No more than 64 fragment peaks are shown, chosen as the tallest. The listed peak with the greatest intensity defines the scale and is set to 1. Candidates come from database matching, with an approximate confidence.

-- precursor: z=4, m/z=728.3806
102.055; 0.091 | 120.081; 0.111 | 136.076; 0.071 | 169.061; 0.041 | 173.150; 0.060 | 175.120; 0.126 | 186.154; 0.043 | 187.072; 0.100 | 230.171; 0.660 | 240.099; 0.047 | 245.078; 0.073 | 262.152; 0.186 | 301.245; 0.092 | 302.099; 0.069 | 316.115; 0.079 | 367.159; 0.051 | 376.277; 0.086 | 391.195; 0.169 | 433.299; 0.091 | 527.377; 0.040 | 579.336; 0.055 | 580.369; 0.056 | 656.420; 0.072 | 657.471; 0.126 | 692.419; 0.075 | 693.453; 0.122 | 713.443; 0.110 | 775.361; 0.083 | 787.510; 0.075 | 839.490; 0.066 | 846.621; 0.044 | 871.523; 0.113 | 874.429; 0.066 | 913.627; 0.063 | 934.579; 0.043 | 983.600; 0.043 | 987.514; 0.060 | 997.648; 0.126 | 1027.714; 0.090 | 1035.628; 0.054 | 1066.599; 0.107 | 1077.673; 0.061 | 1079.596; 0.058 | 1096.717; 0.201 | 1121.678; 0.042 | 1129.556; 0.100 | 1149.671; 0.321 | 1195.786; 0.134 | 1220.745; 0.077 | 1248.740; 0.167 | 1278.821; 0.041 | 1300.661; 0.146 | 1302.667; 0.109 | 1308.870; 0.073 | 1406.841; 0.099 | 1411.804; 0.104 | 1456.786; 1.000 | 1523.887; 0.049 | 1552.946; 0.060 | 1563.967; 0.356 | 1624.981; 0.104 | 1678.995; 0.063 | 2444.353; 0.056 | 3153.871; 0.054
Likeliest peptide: [Acetyl]-SGEDEQQEQTIAEDLVVTK[TMT6plex]YK[TMT6plex]
Assignment confidence: strong, 90%
Formula: C120[13C]8H206N28[15N]2O46
Theoretical neutral mass: 2909.4912 Da
Error: +0.7 ppm
Share of listed intensity explained: 23%
Bond coverage: 8 of 20
Protein: Proliferation-associated protein 2G4 (PA2G4, Q9UQ80)
Residues: 2-22
Taxon: Homo sapiens
Measured neutral mass: 2909.493 Da
Peak assignments:
102.055; 0.091 a1 | 120.081; 0.111 ? | 136.076; 0.071 Y immonium | 169.061; 0.041 b2-H2O | 173.150; 0.060 ? | 175.120; 0.126 ? | 186.154; 0.043 ? | 187.072; 0.100 b2 | 230.171; 0.660 whole tag | 240.099; 0.047 ? | 245.078; 0.073 ? | 262.152; 0.186 ? | 301.245; 0.092 ? | 302.099; 0.069 ? | 316.115; 0.079 b3 | 367.159; 0.051 ? | 376.277; 0.086 y1 | 391.195; 0.169 ? | 433.299; 0.091 ? | 527.377; 0.040 ? | 579.336; 0.055 ? | 580.369; 0.056 ? | 656.420; 0.072 ? | 657.471; 0.126 ? | 692.419; 0.075 ? | 693.453; 0.122 ? | 713.443; 0.110 ? | 775.361; 0.083 ? | 787.510; 0.075 ? | 839.490; 0.066 ? | 846.621; 0.044 ? | 871.523; 0.113 ? | 874.429; 0.066 ? | 913.627; 0.063 ? | 934.579; 0.043 ? | 983.600; 0.043 ? | 987.514; 0.060 ? | 997.648; 0.126 y4 | 1027.714; 0.090 ? | 1035.628; 0.054 ? | 1066.599; 0.107 ? | 1077.673; 0.061 ? | 1079.596; 0.058 ? | 1096.717; 0.201 y5 | 1121.678; 0.042 ? | 1129.556; 0.100 ? | 1149.671; 0.321 ? | 1195.786; 0.134 y6 | 1220.745; 0.077 ? | 1248.740; 0.167 ? | 1278.821; 0.041 ? | 1300.661; 0.146 ? | 1302.667; 0.109 ? | 1308.870; 0.073 y7 | 1406.841; 0.099 ? | 1411.804; 0.104 ? | 1456.786; 1.000 ? | 1523.887; 0.049 ? | 1552.946; 0.060 y9 | 1563.967; 0.356 ? | 1624.981; 0.104 ? | 1678.995; 0.063 ? | 2444.353; 0.056 ? | 3153.871; 0.054 ?

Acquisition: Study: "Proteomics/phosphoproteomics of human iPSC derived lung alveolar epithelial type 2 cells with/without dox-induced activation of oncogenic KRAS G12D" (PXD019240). The sample was sourced from Homo sapiens. The sample: strain: iPSC line with NKX2-1 GFP and SFTPC tdTomato reporters; material: iPSC-derived alveolar epithelial type 2 cells; genotype: doxycycline-inducible KRAS G12D in AAVS1; extract: whole proteome; tmt mix: doxycycline vs vehicle. The peptides come from proteins digested with trypsin. The instrument used was Q Exactive HF-X. Charge deconvolution was applied to those fragments whose charge was readable.